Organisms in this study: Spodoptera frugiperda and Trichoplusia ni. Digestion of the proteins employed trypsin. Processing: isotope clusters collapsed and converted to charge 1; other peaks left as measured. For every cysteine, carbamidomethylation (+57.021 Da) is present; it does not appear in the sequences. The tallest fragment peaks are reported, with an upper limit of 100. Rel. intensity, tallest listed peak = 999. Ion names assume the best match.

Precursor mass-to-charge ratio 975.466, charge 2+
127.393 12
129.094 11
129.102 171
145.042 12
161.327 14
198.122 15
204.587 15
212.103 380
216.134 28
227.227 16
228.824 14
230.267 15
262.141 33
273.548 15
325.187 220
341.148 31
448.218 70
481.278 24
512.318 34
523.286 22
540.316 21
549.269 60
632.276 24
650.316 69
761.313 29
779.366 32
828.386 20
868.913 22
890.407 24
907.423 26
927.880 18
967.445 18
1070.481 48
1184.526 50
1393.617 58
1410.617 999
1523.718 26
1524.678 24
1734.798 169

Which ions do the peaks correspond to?
y1-H2O: 129.102
b2-H2O: 198.122
internal-PN: 212.103
b2: 216.134
y2: 262.141
internal-PNL: 325.187
internal-PEN: 341.148
y3: 448.218
a5: 512.318
b5-NH3: 523.286
b5: 540.316
y4: 549.269
y5: 650.316
internal-PENYQE: 761.313
y6: 779.366
y7: 907.423
y8: 1070.481
y9: 1184.526
y11-NH3: 1393.617
y11: 1410.617
y12: 1523.718
y14: 1734.798

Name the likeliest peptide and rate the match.
SKPNLPENYQETTWDK
Probability correct: 99%

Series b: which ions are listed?
b2 and b5.

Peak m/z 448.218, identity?
The ion y3 gives the peak at m/z 448.218; it corresponds to the last 3 residues (WDK), charge 1+.